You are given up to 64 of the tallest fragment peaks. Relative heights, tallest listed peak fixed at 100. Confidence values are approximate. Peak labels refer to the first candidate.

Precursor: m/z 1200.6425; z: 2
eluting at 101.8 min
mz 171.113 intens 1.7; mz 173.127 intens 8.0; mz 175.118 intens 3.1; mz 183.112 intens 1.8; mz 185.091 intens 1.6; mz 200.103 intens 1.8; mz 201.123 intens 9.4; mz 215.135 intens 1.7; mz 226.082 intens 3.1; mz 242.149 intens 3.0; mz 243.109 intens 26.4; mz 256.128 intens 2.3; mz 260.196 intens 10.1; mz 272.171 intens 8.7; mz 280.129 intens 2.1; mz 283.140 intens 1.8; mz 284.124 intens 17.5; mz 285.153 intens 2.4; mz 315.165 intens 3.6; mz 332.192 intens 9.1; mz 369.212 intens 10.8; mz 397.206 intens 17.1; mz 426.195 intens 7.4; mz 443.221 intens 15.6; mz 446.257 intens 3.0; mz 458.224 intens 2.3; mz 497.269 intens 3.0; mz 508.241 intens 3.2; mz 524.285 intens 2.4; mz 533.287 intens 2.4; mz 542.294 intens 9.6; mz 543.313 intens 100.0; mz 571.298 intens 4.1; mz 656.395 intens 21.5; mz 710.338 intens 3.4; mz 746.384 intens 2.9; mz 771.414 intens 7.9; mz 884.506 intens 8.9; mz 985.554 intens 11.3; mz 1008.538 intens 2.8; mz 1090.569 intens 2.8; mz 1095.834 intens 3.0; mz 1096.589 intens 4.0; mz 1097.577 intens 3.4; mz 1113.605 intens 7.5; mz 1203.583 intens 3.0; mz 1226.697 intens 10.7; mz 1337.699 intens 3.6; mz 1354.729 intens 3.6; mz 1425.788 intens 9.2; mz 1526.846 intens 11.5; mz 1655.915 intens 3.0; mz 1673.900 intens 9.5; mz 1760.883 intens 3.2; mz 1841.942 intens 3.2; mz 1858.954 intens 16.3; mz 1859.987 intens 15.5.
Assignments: 173.127: a2 | 183.112: b2-H2O | 200.103: AQ internal | 201.123: b2 | 242.149: QI internal | 243.109: NQ internal | 260.196: y2 | 284.124: PGE internal | 285.153: QVG internal | 315.165: b3 | 397.206: IPGE internal | 426.195: b4-NH3 | 443.221: b4 | 446.257: y4 | 458.224: QTLD internal | 524.285: b5-H2O | 542.294: b5 | 543.313: y5 | 656.395: y6 | 710.338: b7-NH3 | 771.414: y7 | 884.506: y8 | 985.554: y9 | 1096.589: y10-NH3 | 1113.605: y10 | 1226.697: y11 | 1425.788: y13 | 1526.846: y14 | 1655.915: y15-H2O | 1673.900: y15 | 1841.942: y17-NH3
Sequence: SLNQVGQFTAQIQTLDIPGEIK
Confidence: 0.99
Molecular formula: C106H174N28O35
Mass error: +0.3 ppm
Intensity explained: 75%
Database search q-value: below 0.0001

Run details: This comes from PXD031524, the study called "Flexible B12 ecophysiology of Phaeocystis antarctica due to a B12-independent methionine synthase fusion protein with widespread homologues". The biological source of the sample is Phaeocystis antarctica. Protein digestion was performed with trypsin. What were the spectra measured on? Q Exactive.